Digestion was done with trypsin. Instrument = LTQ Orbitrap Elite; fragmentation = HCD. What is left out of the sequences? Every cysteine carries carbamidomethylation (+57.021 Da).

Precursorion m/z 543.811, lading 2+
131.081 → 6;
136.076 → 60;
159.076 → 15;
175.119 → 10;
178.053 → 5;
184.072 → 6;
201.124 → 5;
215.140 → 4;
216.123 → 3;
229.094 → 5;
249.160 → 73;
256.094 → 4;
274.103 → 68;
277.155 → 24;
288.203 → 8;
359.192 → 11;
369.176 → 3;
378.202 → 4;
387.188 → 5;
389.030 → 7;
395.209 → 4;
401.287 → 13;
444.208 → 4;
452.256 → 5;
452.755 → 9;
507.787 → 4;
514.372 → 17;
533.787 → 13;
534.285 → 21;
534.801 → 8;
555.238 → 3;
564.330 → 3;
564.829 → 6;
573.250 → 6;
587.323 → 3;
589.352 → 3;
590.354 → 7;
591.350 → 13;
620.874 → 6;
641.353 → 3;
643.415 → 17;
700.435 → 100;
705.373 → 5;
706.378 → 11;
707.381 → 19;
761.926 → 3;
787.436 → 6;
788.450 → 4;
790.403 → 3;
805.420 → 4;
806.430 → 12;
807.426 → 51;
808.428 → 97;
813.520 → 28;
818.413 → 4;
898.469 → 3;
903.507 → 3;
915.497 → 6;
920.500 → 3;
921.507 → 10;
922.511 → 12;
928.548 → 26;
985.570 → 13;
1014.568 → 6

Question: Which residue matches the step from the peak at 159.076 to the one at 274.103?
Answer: The gap equals 115.027 and corresponds to aspartate (D), which has a residue mass of 115.027.

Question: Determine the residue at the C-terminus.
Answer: Arginine (R)

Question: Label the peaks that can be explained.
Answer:
175.119	y(1)
288.203	y(2)
401.287	y(3)
514.372	y(4)
643.415	y(5)
700.435	y(6)
813.520	y(7)
928.548	y(8)
985.570	y(9)
159.076	b(2)
274.103	b(3)
387.188	b(4)
444.208	b(5)
573.250	b(6)
256.094	b(3)-H2O
369.176	b(4)-H2O
555.238	b(6)-H2O
131.081	a(2)
359.192	a(4)
534.801	precursor-H2O^2

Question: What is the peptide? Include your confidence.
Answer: TGDLGEILIR, high

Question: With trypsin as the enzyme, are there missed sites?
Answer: No.

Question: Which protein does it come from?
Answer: Small nuclear ribonucleoprotein F (smf1, O59734), residues 57 to 66.